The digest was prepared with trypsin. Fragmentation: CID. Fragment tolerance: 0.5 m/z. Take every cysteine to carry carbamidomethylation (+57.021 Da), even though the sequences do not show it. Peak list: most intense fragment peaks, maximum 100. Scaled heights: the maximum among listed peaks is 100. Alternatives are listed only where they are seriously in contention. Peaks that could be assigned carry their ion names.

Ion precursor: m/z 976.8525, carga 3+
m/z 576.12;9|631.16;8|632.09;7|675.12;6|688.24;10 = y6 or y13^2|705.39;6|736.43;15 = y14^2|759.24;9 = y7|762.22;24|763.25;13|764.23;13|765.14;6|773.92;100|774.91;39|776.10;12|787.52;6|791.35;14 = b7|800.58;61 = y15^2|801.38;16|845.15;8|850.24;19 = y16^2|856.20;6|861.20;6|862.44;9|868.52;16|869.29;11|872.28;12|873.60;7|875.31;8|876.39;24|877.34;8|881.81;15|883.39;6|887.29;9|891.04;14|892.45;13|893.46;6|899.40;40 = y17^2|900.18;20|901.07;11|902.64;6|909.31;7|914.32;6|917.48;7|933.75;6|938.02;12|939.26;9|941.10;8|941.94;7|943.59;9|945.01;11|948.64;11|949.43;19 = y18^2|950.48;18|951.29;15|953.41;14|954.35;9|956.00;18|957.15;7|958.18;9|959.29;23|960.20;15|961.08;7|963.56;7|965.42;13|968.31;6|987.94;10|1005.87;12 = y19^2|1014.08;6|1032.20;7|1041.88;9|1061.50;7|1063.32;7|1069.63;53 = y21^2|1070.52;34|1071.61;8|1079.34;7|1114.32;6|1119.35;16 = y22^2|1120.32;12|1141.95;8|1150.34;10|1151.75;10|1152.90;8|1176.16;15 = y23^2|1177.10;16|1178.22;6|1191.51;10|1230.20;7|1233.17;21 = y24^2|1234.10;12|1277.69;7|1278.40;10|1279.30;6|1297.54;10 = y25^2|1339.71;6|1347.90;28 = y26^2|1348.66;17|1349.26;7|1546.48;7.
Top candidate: SM(ox)TQNNVGALVVVKPGEQTSIAGIITER - 99%
Calculated monoisotopic mass: 2927.5386 Da
Error: -1.0 ppm
Share of listed intensity explained: 25%
Bond coverage: 13 of 27
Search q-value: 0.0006
Measured neutral mass: 2927.536 Da